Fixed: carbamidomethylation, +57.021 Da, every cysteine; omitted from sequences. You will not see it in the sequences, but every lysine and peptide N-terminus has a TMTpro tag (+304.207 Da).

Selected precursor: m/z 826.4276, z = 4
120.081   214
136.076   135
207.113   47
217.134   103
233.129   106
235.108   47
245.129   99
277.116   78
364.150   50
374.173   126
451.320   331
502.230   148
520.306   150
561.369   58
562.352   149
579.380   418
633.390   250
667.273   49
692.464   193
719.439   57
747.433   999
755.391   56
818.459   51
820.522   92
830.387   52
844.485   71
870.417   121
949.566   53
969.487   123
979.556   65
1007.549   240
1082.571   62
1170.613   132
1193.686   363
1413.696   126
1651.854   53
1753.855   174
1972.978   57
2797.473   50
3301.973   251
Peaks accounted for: 451.320 y1 +K | 579.380 y2 +Q | 692.464 y3 +I | 820.522 y4 +Q | 949.566 y5 +E | 1193.686 y7 +PF | 520.306 b2 +NT | 633.390 b3 +L | 747.433 b4 +N | 844.485 b5 +P | 1007.549 b6 +Y | 1170.613 b7 +Y | 1413.696 b9 +NE | 561.369 y2-H2O | 562.352 y2-NH3 | 719.439 a4 | 979.556 a6 | 1651.854 p++ | 207.113 internal SF-CO | 217.134 internal PF-CO | 235.108 internal SF | 245.129 internal PF | 277.116 internal FE | 364.150 internal ESF | 374.173 internal PFE | 502.230 internal PFEQ | 667.273 internal PYYNE | 120.081 immonium F | 136.076 immonium Y
Candidate: NTLNPYYNESFSFEVPFEQIQK (confidence 99%)
Elemental formula: C141[13C]14H226N30[15N]4O45 | Monoisotopic mass: 3301.6792 Da | Intensity explained: 82% | Source protein: Synaptotagmin-1 (Syt1, P21707)

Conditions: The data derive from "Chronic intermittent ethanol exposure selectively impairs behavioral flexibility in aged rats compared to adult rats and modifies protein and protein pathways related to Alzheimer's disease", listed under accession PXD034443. The origin of the sample is Rattus norvegicus. Sample conditions: material: hippocampus; time: young adult (8 weeks old at start); tmt mix: ethanol gavage and water gavage rats; fraction: 5. Enzyme: trypsin. Measured on Q Exactive HF.